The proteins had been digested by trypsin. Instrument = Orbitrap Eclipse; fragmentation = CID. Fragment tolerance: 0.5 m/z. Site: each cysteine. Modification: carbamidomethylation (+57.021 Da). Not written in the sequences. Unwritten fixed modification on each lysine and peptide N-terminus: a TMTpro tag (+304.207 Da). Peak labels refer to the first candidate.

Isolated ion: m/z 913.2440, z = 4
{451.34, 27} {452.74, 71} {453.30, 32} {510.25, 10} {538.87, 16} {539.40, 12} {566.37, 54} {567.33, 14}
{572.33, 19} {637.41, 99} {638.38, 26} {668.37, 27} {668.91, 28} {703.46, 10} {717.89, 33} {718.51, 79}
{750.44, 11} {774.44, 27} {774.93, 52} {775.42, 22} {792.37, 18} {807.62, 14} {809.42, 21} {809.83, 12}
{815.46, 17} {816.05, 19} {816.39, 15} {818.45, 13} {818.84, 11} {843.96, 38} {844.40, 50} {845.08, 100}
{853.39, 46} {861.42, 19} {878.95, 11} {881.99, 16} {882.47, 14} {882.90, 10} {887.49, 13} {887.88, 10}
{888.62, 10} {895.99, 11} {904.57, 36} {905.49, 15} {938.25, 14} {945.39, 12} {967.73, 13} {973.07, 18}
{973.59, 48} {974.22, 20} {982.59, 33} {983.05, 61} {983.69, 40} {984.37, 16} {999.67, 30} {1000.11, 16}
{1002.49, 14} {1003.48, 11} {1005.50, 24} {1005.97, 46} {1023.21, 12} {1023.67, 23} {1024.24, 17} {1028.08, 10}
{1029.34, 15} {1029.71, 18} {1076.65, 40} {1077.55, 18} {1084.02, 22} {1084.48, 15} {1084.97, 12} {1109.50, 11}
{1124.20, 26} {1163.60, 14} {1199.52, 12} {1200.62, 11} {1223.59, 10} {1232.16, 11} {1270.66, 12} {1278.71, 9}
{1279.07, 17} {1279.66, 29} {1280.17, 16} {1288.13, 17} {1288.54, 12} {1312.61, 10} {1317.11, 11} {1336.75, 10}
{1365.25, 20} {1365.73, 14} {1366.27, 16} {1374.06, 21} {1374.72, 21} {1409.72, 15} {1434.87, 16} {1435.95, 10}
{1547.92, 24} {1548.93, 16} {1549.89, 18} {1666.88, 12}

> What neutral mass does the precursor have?
It is 3648.947 Da, since (m/z − 1.00728) × 4 gives that value.

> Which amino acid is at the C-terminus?
Lysine, written K.

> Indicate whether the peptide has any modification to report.
Nope.

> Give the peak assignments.
  451.34 y1 +K
  566.37 y2 +D
  637.41 y3 +A
  750.44 y4 +L
  807.62 y5 +G
  904.57 y6 +P
  452.74 y6^2+
  1076.65 y8 +GD
  844.40 y15^2+
  973.07 y18^2+ +GNS
  1434.87 b10
  717.89 b10^2+
  1547.92 b11 +I
  982.59 b16^2+
  887.49 y16^2+ or y6-NH3
  1278.71 y24^2+ or b23-H2O^2+
  567.33 y2 isotope
  638.38 y3 isotope
  905.49 y6 isotope
  1077.55 y8 isotope
  1435.95 b10 isotope
  1548.93 b11 isotope

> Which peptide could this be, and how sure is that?
LIDEYGVQLVISAGNSGPGANTIGDPGLADK (confidence 99%)

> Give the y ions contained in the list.
y1, y2, y3, y4, y5, y6, y8, y15 and y18.

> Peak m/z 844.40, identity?
For m/z 844.40, the assignment is y15^2+: the last 15 residues (GPGANTIGDPGLADK), charge 2+.

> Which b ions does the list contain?
b10, b11 and b16.